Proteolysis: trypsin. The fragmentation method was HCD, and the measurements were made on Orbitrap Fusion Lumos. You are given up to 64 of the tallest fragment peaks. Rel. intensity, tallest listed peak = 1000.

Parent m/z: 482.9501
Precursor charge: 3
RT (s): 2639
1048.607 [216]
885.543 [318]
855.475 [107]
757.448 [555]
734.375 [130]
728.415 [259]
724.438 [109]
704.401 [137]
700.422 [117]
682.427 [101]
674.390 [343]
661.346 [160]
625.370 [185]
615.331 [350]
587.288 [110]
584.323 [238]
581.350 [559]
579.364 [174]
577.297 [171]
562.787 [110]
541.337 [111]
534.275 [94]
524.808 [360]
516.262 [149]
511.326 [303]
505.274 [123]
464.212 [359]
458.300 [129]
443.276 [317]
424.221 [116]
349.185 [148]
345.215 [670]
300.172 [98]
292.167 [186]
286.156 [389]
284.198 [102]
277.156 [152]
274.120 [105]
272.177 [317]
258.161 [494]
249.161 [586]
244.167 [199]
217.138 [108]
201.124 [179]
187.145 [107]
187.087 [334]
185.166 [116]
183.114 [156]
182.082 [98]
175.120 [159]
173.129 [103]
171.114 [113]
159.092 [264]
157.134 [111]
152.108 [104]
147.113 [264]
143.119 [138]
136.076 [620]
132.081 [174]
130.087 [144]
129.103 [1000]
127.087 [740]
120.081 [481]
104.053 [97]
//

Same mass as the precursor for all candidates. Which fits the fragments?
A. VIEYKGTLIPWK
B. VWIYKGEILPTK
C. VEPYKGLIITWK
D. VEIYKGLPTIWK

Option B: VWIYKGEILPTK.

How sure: firm, 99%
Ion assignments: 129.103 = y1-18, 345.215 = y3, 136.076 = imm(Y), 581.350 = y10^2, 757.448 = y7, 258.161 = a2, 286.156 = b2, 524.808 = y9^2, 674.390 = y11^2, 885.543 = y8, 443.276 = y8^2, 147.113 = y1, 159.092 = imm(W), 1048.607 = y9, 130.087 = y1-17, 458.300 = y4, 700.422 = y6